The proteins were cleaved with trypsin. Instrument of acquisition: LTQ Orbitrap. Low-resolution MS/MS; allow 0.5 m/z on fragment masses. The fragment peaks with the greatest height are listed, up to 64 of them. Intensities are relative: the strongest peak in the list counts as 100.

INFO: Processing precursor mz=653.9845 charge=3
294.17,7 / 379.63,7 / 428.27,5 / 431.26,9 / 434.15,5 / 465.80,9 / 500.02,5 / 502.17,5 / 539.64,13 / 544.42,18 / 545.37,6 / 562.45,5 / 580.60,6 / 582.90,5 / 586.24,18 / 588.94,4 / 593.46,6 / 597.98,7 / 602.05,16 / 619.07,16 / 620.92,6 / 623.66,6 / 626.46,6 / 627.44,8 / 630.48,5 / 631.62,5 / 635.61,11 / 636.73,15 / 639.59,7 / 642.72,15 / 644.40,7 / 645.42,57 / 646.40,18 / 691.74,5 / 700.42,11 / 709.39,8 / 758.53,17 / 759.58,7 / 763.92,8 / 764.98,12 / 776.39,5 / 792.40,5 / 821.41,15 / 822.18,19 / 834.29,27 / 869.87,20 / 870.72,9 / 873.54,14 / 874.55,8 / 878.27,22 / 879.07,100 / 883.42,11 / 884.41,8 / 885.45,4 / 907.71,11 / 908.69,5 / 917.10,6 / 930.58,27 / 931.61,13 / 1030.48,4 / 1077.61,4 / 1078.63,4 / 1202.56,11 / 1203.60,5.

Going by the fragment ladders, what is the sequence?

With m/z 653.9845 and charge 3+, the precursor has a neutral mass of 1958.932 Da.

y series, reading in from the C-terminus, initial value water plus a proton (19.018):
y2 294.17: +275.15 = a gap that could be C(+57.02) + D, or F + K/Q, or K/Q + M(+15.99)
y3 431.26: +137.09 = H
y4 544.42: +113.16 = L/I
y5 645.42: +101.00 = T
y6 758.53: +113.11 = L/I
y7 873.54: +115.01 = D
y8 930.58: +57.04 = G
y9 1077.61: +147.03 = F
Subtract the last y ion from the whole peptide (MH+): 882.33 = a gap that this step does not resolve

b ions: N-terminus first, starting mass one proton (1.007):
b? 434.15: +433.14 = a gap that this step does not resolve
b? 562.45: +128.30 = K/Q
b? 709.39: +146.94 = F
b? 883.42: +174.03 = possibly S + S
b? 1030.48: +147.06 = F
b? 1202.56: +172.08 = a gap that could be A + T, or D + G

These singly charged ions give only part of the sequence: [433.14](K/Q)F[174.03]FGDLTLH[275.15]. L = Leu or Ile.

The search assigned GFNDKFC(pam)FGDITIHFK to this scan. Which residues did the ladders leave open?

GFND accounts for the 433.14 gap (calc. 433.160).
C(pam) accounts for the 174.03 gap (calc. 174.046).
FK accounts for the 275.15 gap (calc. 275.163).
Its calculated mass is 1958.935 Da, and the precursor gives 1958.932.

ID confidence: 90%
Peaks accounted for: y2 (294.17), y3 (431.26), b4 (434.15), y8(2+) (465.80), y9(2+) (539.64), y4 (544.42), b5 (562.45), y14(3+) (586.24), b10(2+) (602.05), y10(2+) (626.46), y5-18 (627.44), y5 (645.42), y5 iso1 (646.40), b6 (709.39), y6 (758.53), y6 iso1 (759.58), y12(2+) (763.92), y13(2+) (821.41), b14(2+) (834.29), y7 (873.54), y7 iso1 (874.55), b7 (883.42), b15(2+) (907.71), y8 (930.58), y8 iso1 (931.61), b8 (1030.48), y9 (1077.61), b10 (1202.56), b10 iso1 (1203.60)